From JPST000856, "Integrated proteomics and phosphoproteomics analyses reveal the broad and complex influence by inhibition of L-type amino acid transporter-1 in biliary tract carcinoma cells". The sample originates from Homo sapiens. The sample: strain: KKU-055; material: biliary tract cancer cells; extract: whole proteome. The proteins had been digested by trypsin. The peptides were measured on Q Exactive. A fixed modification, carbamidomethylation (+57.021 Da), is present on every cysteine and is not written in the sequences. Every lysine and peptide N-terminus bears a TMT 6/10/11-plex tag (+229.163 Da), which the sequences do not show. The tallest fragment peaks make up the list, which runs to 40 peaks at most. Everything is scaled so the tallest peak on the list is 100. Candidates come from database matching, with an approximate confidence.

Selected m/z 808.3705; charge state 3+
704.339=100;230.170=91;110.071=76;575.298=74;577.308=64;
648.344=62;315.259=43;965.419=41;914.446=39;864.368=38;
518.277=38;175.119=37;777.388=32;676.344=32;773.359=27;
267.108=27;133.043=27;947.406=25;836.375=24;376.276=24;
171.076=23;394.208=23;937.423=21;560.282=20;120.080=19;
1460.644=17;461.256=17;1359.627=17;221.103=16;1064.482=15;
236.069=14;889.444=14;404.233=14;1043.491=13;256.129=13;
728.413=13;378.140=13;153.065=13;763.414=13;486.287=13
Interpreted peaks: 175.119 y1+ +R, 577.308 y5+, 648.344 y6+ +A, 777.388 y7+ +E, 914.446 y8+ +H, 1043.491 y9+ +E, 1359.627 y12+ +STQ, 404.233 b2+ +SS, 461.256 b3+ +G, 518.277 b4+ +G, 575.298 b5+ +G, 704.339 b6+ +E, 864.368 b7+ +C, 965.419 b8+ +T, 1064.482 b9+ +V, 560.282 y5-NH3+, 947.406 b8-H2O+, 676.344 a6+, 836.375 a7+, 937.423 a8+, 256.129 int(PGT), 267.108 int(EH), 110.071 immonium H, 120.080 immonium F, 133.043 immonium C(cam), 230.170 intact tag
Potential peptides:
  SSGGGECTVSTQEHEAPGTFR - strong, 90%
PTMs: only the fixed ones; Molecular formula: C96[13C]4H156N29[15N]O38S; Error: -5.2 ppm; Bond coverage: 14 of 20; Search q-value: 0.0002; From protein: E3 ubiquitin-protein ligase DTX3L (DTX3L, Q8TDB6); Position in protein: 35-55; Protein's organism: Homo sapiens; Measured neutral mass: 2422.090 Da; Stretches of unproven order: S1-S2, S10-Q12, P17-F20